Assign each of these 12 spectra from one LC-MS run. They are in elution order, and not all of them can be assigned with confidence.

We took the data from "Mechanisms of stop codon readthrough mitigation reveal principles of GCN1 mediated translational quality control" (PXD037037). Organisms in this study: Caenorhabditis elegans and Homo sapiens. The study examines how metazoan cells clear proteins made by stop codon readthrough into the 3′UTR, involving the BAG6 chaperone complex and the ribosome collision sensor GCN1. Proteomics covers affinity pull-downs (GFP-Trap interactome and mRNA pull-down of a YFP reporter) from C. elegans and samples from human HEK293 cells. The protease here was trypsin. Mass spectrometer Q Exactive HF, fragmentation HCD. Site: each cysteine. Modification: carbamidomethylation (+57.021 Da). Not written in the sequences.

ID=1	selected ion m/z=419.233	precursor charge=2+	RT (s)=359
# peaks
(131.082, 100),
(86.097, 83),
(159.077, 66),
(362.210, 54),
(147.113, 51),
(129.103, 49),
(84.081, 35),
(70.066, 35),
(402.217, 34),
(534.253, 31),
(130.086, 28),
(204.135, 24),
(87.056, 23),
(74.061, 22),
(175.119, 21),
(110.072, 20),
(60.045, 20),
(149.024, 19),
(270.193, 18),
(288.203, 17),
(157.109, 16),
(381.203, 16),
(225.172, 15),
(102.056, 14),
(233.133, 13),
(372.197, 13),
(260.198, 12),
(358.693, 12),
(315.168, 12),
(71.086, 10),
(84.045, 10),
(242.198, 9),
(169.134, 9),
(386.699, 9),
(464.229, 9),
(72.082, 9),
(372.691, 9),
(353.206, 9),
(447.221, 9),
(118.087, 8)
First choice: NPQTHLK
Est. probability: 0.50
Fragment ions: 147.113 [y1], 260.198 [y2], 362.210 [y6^2+], 129.103 [y1-H2O], 130.086 [y1-NH3], 353.206 [y6-H2O^2+], 87.056 [a1], 464.229 [PQTH internal], 70.066 [Imm-P], 74.061 [Imm-T], 84.045 [Imm-Q-NH3], 84.081 [Imm-K-NH3], 86.097 [Imm-L/I], 110.072 [Imm-H]

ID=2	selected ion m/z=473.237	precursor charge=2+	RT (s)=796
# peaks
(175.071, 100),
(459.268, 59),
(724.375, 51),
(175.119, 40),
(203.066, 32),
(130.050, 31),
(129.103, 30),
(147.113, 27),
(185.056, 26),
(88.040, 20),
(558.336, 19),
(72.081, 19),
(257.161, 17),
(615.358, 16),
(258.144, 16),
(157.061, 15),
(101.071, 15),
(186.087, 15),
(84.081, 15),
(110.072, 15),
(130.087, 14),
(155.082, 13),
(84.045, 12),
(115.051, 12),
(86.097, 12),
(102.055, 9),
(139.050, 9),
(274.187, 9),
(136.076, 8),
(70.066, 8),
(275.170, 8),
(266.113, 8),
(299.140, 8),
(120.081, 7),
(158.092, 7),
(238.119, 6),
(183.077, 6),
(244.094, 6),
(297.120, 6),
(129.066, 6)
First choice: QANELDQK
Est. probability: 0.70
Fragment ions: 147.113 [y1], 275.170 [y2], 129.103 [y1-H2O], 130.087 [y1-NH3], 257.161 [y2-H2O], 258.144 [y2-NH3], 183.077 [b2-NH3], 297.120 [b3-NH3], 101.071 [a1], 84.045 [Imm-E-H2O], 84.081 [Imm-K-NH3], 86.097 [Imm-L/I], 88.040 [Imm-D], 102.055 [Imm-E]

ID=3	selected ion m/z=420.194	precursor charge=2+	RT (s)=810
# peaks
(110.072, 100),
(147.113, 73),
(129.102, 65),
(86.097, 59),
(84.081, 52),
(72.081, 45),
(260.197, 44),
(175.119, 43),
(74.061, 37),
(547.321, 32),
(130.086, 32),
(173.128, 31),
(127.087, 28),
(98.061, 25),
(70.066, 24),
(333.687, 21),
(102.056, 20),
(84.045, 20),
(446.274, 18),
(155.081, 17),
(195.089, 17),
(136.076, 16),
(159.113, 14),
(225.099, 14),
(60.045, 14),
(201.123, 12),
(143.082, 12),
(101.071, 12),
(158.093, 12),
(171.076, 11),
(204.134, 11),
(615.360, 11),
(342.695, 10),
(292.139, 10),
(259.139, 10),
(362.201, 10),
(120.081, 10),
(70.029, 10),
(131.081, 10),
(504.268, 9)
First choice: M[+15.9949]STEDLK
Est. probability: 0.70
Fragment ions: 147.113 [y1], 260.197 [y2], 504.268 [y4], 129.102 [y1-H2O], 130.086 [y1-NH3], 171.076 [b2-CH4SO], 60.045 [Imm-S], 74.061 [Imm-T], 84.045 [Imm-E-H2O], 84.081 [Imm-K-NH3], 86.097 [Imm-L/I], 102.056 [Imm-E]

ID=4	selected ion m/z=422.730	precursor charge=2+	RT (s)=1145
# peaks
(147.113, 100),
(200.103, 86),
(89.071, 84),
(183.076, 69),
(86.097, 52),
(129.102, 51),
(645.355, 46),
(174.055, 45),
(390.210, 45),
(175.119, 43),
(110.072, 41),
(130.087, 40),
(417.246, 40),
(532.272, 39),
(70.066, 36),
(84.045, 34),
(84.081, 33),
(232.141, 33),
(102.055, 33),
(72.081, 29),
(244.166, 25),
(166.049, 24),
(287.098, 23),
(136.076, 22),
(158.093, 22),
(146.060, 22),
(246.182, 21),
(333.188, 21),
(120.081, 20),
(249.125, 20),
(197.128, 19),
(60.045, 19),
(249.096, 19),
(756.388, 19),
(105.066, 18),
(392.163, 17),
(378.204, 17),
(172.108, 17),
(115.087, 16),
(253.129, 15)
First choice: AQLDGNVK
Est. probability: 0.95
Mods: none
Monoisotopic mass: 843.4450 Da
Explained intensity: 52%
Protein's organism: Caenorhabditis elegans
Fragment ions: 147.113 [y1], 246.182 [y2], 417.246 [y4], 532.272 [y5], 645.355 [y6], 200.103 [b2], 129.102 [y1-H2O], 130.087 [y1-NH3], 756.388 [y7-NH3], 378.204 [y7-H2O^2+], 183.076 [b2-NH3], 172.108 [a2], 287.098 [DGN internal], 72.081 [Imm-V], 84.045 [Imm-Q-NH3], 84.081 [Imm-K-NH3], 86.097 [Imm-L/I]

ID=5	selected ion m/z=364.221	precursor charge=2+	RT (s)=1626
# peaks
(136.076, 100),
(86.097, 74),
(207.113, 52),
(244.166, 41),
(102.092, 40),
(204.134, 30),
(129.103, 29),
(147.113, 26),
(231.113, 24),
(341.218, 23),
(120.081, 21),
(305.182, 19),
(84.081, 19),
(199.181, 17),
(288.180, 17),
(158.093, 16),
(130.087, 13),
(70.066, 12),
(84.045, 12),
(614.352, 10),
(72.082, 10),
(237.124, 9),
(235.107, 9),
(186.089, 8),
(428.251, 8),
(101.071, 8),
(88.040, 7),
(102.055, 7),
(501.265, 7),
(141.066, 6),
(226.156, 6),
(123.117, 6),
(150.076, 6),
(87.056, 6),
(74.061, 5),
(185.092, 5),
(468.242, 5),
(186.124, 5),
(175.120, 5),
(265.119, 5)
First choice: no peptide assigned

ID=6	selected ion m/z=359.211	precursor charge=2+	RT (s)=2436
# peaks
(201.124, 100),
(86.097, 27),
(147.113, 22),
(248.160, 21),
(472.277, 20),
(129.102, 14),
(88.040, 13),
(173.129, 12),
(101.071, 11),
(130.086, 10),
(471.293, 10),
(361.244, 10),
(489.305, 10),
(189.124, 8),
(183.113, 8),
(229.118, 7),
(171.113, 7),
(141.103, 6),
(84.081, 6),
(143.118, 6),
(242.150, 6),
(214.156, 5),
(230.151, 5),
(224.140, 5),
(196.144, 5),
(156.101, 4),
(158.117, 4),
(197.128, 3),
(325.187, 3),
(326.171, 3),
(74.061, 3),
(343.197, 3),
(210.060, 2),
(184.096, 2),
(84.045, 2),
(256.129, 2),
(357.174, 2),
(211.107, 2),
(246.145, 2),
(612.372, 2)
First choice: DLGAITK
Est. probability: 0.30
Could also be: DLGALTK (confidence 0.30)
Fragment ions, assuming the first: 147.113 [y1], 248.160 [y2], 361.244 [y3], 489.305 [y5], 229.118 [b2], 357.174 [b4], 129.102 [y1-H2O], 130.086 [y1-NH3], 230.151 [y2-H2O], 471.293 [y5-H2O], 472.277 [y5-NH3], 211.107 [b2-H2O], 88.040 [a1], 201.124 [a2], 143.118 [LG-CO internal], 171.113 [LG internal], 242.150 [LGA internal], 343.197 [GAIT internal], 74.061 [Imm-T], 84.081 [Imm-K-NH3], 86.097 [Imm-L/I]

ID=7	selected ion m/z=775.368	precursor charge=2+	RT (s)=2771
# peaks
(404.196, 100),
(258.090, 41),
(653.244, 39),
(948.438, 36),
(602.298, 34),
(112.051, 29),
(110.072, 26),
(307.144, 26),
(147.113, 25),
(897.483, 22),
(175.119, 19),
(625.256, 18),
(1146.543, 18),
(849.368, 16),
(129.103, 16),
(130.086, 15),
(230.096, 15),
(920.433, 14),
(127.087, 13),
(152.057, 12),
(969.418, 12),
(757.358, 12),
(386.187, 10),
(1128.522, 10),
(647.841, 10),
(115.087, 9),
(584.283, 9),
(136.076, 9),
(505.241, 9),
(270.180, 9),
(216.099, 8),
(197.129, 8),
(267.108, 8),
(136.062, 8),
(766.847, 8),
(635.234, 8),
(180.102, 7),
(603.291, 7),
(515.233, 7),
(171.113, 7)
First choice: none found

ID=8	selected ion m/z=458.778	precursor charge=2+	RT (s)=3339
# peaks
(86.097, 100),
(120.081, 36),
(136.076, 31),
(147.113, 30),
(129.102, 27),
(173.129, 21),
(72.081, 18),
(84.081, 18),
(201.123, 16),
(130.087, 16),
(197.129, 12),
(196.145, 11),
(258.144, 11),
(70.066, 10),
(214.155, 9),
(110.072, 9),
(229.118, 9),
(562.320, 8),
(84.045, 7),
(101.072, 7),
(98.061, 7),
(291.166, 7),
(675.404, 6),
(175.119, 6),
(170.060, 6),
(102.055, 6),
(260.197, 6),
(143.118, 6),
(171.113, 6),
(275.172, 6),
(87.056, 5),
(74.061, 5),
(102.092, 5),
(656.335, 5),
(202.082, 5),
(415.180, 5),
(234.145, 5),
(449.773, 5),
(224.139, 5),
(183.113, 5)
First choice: QIIASIGSK
Est. probability: 0.90
Mods: none
Monoisotopic mass: 915.5389 Da
Explained intensity: 50%
Protein's organism: Caenorhabditis elegans
Fragment ions: 147.113 [y1], 234.145 [y2], 291.166 [y3], 562.320 [y6], 675.404 [y7], 129.102 [y1-H2O], 130.087 [y1-NH3], 224.139 [b2-H2O], 101.072 [a1], 214.155 [a2], 449.773 [p-H2O^2+], 258.144 [SIG internal], 84.045 [Imm-Q-NH3], 84.081 [Imm-K-NH3], 86.097 [Imm-L/I]

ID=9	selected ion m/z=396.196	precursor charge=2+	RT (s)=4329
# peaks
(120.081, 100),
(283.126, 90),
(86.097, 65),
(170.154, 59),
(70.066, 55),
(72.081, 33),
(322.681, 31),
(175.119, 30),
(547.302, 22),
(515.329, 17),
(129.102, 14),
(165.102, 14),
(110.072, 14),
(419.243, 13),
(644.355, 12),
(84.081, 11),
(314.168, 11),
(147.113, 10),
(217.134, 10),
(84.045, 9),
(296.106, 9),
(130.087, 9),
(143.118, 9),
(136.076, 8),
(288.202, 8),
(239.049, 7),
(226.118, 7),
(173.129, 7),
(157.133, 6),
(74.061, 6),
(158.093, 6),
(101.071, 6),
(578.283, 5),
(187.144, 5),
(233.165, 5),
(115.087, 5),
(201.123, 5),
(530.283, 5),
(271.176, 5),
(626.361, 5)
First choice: not identified

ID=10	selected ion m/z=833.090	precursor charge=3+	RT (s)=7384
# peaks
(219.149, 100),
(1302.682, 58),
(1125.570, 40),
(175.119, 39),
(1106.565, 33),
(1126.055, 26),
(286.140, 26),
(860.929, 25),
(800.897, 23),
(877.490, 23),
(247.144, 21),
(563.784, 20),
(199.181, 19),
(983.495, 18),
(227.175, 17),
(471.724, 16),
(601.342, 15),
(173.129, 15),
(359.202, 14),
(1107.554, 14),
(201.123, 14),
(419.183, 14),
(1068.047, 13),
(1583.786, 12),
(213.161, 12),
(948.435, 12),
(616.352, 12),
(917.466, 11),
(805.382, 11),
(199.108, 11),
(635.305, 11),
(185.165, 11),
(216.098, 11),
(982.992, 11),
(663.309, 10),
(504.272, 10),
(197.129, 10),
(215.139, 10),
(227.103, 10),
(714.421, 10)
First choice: unidentified

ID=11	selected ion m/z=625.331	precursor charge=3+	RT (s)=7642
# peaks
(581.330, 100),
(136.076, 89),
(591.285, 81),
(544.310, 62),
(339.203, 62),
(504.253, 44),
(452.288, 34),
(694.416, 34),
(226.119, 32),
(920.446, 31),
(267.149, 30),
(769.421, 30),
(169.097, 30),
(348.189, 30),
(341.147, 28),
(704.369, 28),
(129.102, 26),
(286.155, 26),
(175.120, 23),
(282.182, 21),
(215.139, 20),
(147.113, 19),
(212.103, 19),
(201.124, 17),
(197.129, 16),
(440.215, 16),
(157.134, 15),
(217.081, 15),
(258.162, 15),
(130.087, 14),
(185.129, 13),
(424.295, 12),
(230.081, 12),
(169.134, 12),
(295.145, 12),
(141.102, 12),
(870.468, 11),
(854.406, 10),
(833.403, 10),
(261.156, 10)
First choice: unknown
Part of the spectrum fits: VWLDPNEVSEISGANSR, 3+, precursor 624.98. Ions: 175.120 [y1], 286.155 [b2], 504.253 [y5], 591.285 [y6], 704.369 [y7], 854.406 [b7], 920.446 [y9]

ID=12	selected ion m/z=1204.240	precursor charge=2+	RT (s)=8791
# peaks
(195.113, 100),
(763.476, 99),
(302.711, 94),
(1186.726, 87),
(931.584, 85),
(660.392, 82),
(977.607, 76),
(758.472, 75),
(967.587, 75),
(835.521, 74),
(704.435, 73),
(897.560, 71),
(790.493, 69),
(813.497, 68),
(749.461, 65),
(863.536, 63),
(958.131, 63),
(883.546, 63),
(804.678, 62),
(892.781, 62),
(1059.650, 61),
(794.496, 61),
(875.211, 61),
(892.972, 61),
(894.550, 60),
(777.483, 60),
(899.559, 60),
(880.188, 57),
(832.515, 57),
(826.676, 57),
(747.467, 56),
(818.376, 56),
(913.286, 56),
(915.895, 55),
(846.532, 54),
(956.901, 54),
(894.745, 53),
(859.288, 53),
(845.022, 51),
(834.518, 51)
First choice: unidentified